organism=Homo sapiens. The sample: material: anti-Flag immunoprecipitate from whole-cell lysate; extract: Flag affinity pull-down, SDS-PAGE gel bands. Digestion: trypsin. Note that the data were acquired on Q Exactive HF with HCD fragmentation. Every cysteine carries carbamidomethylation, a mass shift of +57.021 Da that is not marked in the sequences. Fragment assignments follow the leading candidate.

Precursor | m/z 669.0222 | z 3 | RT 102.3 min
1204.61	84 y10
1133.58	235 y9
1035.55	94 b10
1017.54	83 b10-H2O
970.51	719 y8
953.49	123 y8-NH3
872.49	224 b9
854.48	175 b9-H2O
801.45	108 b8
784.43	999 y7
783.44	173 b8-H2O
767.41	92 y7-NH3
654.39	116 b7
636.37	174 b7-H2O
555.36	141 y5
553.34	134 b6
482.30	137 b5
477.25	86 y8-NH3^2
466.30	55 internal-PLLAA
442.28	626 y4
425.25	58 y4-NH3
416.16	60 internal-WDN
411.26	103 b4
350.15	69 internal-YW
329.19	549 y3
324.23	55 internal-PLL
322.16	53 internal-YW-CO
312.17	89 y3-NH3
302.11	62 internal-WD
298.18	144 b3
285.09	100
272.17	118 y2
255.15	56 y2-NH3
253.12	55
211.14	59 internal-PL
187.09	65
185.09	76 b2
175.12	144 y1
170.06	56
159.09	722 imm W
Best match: SPLLAATFAYWDNILGPR, 99%
Modifications: none; Calculated monoisotopic mass: 2004.0469 Da; Precursor mass error: -1.1 ppm; Cleavages seen: 15 of 17; Source protein: Guanine nucleotide exchange factor C9orf72 (C9orf72, Q96LT7); Location: 23-40; Precursor neutral mass: 2004.045 Da; Stretches of unproven order: S1-P2, D12-N13